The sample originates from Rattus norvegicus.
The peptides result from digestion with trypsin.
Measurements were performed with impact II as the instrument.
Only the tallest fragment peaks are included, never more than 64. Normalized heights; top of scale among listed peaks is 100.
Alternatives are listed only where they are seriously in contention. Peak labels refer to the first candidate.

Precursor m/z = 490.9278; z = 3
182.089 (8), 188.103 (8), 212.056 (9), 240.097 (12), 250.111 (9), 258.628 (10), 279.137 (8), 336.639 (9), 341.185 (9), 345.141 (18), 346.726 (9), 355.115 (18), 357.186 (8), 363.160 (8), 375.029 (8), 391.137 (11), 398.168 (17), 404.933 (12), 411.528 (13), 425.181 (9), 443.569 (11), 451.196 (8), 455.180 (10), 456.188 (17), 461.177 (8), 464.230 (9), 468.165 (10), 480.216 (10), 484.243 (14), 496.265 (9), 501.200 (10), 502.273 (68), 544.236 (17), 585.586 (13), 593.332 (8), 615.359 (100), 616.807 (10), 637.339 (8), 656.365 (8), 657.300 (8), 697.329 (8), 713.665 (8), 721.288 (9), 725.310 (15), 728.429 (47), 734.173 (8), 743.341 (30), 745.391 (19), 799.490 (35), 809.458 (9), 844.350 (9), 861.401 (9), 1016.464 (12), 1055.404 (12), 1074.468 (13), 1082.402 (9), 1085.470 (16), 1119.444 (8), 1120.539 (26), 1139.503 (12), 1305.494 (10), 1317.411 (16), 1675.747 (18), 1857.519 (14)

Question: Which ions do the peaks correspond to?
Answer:
m/z 615.359: y(5)
m/z 502.273: y(4)
m/z 799.490: y(7)
m/z 743.341: b(7)
m/z 345.141: b(3)
m/z 544.236: b(5)
m/z 240.097: b(2)-H2O
m/z 357.186: y(3)-NH3

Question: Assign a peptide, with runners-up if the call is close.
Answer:
- QESQAQAILQQAR (0.99)

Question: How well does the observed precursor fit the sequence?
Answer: Computed m/z 490.9268, giving +2.0 ppm error.

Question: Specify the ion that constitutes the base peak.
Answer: m/z 615.359: y(5), the last 5 residues (LQQAR), charge 1+.